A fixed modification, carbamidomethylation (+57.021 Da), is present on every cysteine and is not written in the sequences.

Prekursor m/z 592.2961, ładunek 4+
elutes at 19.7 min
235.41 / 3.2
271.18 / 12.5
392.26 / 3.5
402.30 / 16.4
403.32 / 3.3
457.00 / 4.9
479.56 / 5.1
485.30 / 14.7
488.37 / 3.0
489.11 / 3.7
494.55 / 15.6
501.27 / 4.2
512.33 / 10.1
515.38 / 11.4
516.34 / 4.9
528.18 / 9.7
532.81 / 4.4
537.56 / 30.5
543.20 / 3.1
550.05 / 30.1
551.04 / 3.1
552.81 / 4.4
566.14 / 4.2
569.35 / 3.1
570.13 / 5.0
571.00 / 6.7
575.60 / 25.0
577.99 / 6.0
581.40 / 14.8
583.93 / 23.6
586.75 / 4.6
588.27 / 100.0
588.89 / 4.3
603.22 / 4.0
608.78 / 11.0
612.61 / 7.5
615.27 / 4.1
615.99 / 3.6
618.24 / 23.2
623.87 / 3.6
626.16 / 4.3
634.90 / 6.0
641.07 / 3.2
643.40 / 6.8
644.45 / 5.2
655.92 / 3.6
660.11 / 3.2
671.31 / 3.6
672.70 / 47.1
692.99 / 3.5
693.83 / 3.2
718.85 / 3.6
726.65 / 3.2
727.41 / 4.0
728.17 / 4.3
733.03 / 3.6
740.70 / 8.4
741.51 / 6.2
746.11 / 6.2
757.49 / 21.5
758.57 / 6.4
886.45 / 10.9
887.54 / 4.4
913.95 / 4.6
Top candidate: LRRDLEEAN(deam)MNHENQLGGLR
Confidence: probable, 85%
Could also be: n/a
Mods: deamidation on N9
Elemental formula: C96H160N34O34S
Calculated monoisotopic mass: 2365.1557 Da
Explained intensity: 47%
Order not fixed by the main ion series: L1-N9, M10-N11, G17-R20
Identified fragments: y2-NH3 or b4++ 271.18, y4 402.30, y4 isotope 403.32, b12+++ 494.55, y9++ 512.33, y5 515.38, y5 isotope 516.34, b13+++ 537.56, b9++ 550.05, b14+++ 575.60, b15+++ 618.24, y11++ 634.90, y6 643.40, b11++ 672.70, b12++ 740.70, y7 757.49, y7 isotope 758.57, y8 886.45, y8 isotope 887.54

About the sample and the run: Sample: Caenorhabditis elegans. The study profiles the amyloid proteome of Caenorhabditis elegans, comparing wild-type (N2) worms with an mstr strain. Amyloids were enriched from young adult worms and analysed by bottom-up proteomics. Recorded for this sample: strain: N2; genotype: wild type; material: whole worms; time: young adult; extract: amyloid enrichment (water-recovered, NaCl-precipitated insoluble fraction). The sample was digested using trypsin. Setup: Orbitrap Fusion Lumos, HCD. The fragment scans are low resolution (about ±0.5 m/z).